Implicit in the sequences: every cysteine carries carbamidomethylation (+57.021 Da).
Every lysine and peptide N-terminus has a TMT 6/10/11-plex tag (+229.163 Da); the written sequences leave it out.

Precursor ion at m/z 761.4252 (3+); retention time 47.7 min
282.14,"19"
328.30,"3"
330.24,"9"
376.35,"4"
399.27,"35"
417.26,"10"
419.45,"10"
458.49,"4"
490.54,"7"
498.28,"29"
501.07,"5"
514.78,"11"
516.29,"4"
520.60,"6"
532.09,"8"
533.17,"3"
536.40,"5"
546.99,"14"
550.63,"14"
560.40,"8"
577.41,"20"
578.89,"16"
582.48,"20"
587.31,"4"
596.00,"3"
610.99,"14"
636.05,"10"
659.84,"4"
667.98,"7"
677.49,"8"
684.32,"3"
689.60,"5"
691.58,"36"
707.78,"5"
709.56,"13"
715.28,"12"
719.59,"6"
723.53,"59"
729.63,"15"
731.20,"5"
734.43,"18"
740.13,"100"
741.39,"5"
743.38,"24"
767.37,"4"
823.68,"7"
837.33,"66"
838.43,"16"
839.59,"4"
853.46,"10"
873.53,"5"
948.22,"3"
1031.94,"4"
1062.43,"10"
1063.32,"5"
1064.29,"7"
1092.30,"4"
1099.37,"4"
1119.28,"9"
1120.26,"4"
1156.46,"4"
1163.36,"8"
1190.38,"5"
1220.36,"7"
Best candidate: KMNM(+15.99)LAGPQPYGGSK 0.50 / KM(+15.99)NMLAGPQPYGGSK 0.50
Protein match: 182 kDa tankyrase-1-binding protein (TNKS1BP1, Q9C0C2)
Taxon: Homo sapiens
Neutral mass: 2281.254 Da
Explained peaks (first sequence):
- 376.35: y1
- 577.41: y4
- 740.13: y5
- 837.33: y6
- 419.45: y6(2+)
- 1062.43: y8
- 1119.28: y9
- 1190.38: y10
- 596.00: y10(2+)
- 587.31: b1
- 546.99: b5(2+)
- 1163.36: b6
- 582.48: b6(2+)
- 610.99: b7(2+)
- 723.53: b9(2+)
- 853.46: b11(2+)
- 838.43: y6 isotope
- 1063.32: y8 isotope
- 1120.26: y9 isotope

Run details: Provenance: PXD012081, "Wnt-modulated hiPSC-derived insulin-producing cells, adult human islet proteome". Sample origin: Homo sapiens. Sample conditions: run type: fraction series; material: hiPSC-derived pancreatic endocrine cells and adult pancreatic islets (mixed in TMT pool); extract: basic pH reversed-phase peptide fraction. Protein cleavage by trypsin. Recorded with CID fragmentation (instrument: Orbitrap Fusion). Fragments were measured at unit resolution, so match them within 0.5 m/z.